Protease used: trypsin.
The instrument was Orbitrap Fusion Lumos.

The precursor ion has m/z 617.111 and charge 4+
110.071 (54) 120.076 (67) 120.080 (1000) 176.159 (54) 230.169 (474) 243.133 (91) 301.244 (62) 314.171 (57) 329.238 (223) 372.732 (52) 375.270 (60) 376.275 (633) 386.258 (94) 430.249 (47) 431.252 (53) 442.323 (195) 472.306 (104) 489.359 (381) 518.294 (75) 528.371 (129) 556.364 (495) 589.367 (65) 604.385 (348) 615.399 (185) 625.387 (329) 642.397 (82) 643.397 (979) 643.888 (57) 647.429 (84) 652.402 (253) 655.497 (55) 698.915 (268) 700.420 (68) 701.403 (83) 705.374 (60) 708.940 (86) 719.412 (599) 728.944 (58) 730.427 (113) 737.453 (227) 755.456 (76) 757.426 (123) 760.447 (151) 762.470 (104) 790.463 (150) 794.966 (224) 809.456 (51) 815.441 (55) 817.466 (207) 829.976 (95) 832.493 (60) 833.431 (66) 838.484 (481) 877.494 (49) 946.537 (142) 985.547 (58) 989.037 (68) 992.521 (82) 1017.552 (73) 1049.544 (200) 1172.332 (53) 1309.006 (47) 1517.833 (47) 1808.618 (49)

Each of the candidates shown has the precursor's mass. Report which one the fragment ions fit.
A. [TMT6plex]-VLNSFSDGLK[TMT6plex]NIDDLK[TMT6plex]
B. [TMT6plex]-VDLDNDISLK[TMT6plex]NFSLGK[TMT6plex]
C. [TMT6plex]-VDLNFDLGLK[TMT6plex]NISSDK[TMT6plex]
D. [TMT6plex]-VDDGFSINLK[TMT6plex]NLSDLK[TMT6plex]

Option A.

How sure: near certain, 99%
Fragment annotation:
120.080,Imm-F
230.169,intact tag
301.244,a1
329.238,b1
376.275,y1
442.323,b2
472.306,int K[TMT6plex]N
489.359,y2
528.371,a3
556.364,b3
604.385,y3
615.399,a4
625.387,b4-H2O
643.397,b4
643.888,y7-NH3 2+
652.402,y7 2+
700.420,int K[TMT6plex]NID
701.403,y4-H2O
708.940,y8 2+
719.412,y4
728.944,y9-NH3 2+
737.453,y9 2+
760.447,b10 2+
762.470,a5
790.463,b5
794.966,y10 2+
817.466,b11 2+
829.976,y11-NH3 2+
832.493,y5
838.484,y11 2+
877.494,b6
946.537,y6
989.037,b14 2+
992.521,b7
1049.544,b8